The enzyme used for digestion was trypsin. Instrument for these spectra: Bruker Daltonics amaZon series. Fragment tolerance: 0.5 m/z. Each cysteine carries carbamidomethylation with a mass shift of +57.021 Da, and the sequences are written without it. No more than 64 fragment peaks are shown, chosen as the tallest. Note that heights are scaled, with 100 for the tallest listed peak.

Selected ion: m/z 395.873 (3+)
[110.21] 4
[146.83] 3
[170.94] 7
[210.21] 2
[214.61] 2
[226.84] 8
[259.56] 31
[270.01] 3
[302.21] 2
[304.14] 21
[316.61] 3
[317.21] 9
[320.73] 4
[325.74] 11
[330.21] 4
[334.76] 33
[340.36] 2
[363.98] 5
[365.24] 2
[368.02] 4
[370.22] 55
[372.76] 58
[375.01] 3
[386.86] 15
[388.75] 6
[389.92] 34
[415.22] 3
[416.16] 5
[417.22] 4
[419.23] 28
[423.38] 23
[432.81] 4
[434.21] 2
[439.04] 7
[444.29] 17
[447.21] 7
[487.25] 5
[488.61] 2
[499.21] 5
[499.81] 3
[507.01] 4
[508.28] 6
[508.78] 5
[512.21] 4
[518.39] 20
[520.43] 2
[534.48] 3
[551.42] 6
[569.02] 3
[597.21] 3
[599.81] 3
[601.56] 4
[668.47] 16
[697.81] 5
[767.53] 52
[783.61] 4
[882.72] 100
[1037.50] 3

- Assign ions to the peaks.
  304.14 -> y2 +ER, 419.23 -> y3 +D, 518.39 -> y4 +V, 259.56 -> y4^2+, 372.76 -> y6^2+ +PE, 508.28 -> y8^2+ +RD, 668.47 -> b6, 334.76 -> b6^2+, 767.53 -> b7 +V, 882.72 -> b8 +D, 325.74 -> b6-H2O^2+, 389.92 -> parent-H2O^3+

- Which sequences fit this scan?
  1. AVRDPEVDER, 99%

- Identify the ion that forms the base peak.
  The signal at m/z 882.72 is annotated b8: the first 8 residues (AVRDPEVD), charge 1+.